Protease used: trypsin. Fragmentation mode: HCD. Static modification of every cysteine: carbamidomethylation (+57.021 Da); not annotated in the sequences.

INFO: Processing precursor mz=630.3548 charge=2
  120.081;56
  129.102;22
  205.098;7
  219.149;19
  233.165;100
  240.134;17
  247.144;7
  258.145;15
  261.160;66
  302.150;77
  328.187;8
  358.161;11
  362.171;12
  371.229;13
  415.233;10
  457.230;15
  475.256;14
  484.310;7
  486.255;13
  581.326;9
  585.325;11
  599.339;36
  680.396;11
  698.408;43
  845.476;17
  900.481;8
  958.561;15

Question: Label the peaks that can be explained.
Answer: 205.098 y(1) +W | 302.150 y(2) +P | 415.233 y(3) +L | 900.481 y(7) | 261.160 b(2) +IF | 475.256 b(4) +VD | 845.476 b(7) +IEK | 958.561 b(8) +L | 233.165 a(2) | 219.149 FV-CO internal | 240.134 EK-H2O internal | 247.144 FV internal | 258.145 EK internal | 328.187 VDI internal | 358.161 DIE internal | 362.171 FVD internal | 371.229 IEK internal | 457.230 VDIE internal | 484.310 IEKL internal | 486.255 DIEK internal | 120.081 immonium F

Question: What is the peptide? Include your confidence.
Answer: IFVDIEKLPW
ID confidence: 0.99